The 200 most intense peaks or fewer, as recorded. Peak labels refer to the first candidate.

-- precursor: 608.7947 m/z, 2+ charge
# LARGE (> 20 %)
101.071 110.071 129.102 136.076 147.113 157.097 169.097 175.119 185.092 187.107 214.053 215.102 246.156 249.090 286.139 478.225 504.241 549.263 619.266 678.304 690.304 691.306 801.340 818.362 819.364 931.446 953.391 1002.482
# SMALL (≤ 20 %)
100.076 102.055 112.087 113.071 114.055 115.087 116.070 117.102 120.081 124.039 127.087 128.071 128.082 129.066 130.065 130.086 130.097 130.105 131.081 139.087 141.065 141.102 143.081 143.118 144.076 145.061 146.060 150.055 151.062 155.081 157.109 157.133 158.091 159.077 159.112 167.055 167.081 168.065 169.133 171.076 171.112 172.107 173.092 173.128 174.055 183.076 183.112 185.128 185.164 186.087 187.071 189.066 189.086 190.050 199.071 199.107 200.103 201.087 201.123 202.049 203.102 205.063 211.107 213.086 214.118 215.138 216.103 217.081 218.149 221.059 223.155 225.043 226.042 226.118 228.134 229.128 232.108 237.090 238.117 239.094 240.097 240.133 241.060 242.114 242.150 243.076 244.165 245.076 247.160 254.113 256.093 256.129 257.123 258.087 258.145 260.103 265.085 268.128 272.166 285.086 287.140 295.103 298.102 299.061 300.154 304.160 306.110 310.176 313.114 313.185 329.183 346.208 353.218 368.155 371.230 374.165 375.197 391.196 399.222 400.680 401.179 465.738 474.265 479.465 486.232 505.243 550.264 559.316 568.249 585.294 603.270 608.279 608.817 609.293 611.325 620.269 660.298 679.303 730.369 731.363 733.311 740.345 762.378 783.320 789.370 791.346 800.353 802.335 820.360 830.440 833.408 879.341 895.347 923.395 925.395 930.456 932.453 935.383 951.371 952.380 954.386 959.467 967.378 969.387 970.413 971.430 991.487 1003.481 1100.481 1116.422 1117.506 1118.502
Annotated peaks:
* 175.12 = y(1) +R
* 246.16 = y(2) +A
* 375.20 = y(3) +E
* 504.24 = y(4) +E
* 619.27 = y(5) +D
* 690.30 = y(6) +A
* 818.36 = y(7) +Q
* 931.45 = y(8) +L
* 1002.48 = y(9) +A
* 1117.51 = y(10) +N(deam)
* 215.10 = b(2) +VN(deam)
* 286.14 = b(3) +A
* 399.22 = b(4) +L
* 971.43 = b(9)
* 157.11 = y(1)-H2O
* 158.09 = y(1)-NH3
* 229.13 = y(2)-NH3
* 486.23 = y(4)-H2O
* 800.35 = y(7)-H2O
* 801.34 = y(7)-NH3
* 400.68 = y(7)-H2O++
* 1100.48 = y(10)-NH3
* 268.13 = b(3)-H2O
* 187.11 = a(2)
* 258.15 = a(3)
* 371.23 = a(4)
* 157.13 = AL-CO internal
* 159.08 = N(deam)A-CO internal
* 172.11 = QA-CO internal
* 173.09 = EA-CO internal
* 183.08 = EA-H2O internal
* 185.13 = AL internal
* 187.07 = N(deam)A internal
* 200.10 = QA internal
* 201.09 = EA internal
* 217.08 = DE-CO internal
* 242.15 = LQ internal
* 245.08 = DE internal
* 300.15 = N(deam)AL internal
* 313.19 = ALQ internal
* 101.07 = immonium Q
* 102.06 = immonium E
* 112.09 = immonium R-NH3
* 216.10 = b(2) iso1
* 247.16 = y(2) iso1
* 287.14 = b(3) iso1
* 401.18 = y(7)-H2O++ iso1
* 505.24 = y(4) iso1
* 620.27 = y(5) iso1
* 691.31 = y(6) iso1
* 819.36 = y(7) iso1
* 820.36 = y(7) iso2
* 932.45 = y(8) iso1
* 1003.48 = y(9) iso1
* 1118.50 = y(10) iso1
First choice: VN(deam)ALQADEEAR
Match confidence: firm, 99%
Modified residues: deamidation on N2
Calculated monoisotopic mass: 1215.5731 Da
Mass error: +1.4 ppm
Share of listed intensity explained: 46%
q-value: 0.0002
Protein match: Transcription initiation factor TFIID subunit 2 (Taf2, Q24325)
Position in protein: 1091-1101
Neutral mass: 1215.575 Da
Residues the ladder does not order: none

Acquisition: Sample: Drosophila melanogaster. Digest: trypsin. MS2 spectra: HCD, acquired on Q Exactive.